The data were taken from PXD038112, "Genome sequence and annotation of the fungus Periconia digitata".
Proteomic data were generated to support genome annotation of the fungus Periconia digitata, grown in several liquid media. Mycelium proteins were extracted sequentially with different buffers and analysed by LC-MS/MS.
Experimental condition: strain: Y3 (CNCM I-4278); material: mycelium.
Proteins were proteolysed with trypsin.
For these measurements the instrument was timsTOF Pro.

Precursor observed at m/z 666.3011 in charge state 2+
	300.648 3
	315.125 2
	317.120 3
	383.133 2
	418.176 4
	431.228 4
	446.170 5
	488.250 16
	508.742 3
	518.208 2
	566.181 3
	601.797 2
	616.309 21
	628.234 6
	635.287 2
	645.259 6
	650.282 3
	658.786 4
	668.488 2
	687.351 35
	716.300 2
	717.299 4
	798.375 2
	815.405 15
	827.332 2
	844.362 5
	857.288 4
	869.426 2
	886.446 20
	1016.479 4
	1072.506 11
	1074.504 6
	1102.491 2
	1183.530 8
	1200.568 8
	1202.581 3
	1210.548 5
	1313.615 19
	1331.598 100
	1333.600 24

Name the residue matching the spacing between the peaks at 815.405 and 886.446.
Here the gap is 71.041, a match for alanine (A) with its residue mass of 71.037.

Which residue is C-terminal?
Residue: arginine (R).

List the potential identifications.
MQGEAQAGAGAQGR [high, 99%]

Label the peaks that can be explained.
y4 (431.228) | y5 (488.250) | y7 (616.309) | y8 (687.351) | y9 (815.405) | y10 (886.446) | y12 (1072.506) | y13 (1200.568) | b3 (317.120) | b4 (446.170) | b6 (645.259) | b7 (716.300) | b9 (844.362) | y9-NH3 (798.375) | y10-NH3 (869.426) | y13-NH3 (1183.530) | b6-NH3 (628.234) | b9-NH3 (827.332) | a4 (418.176) | prec (1331.598)

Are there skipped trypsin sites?
None present.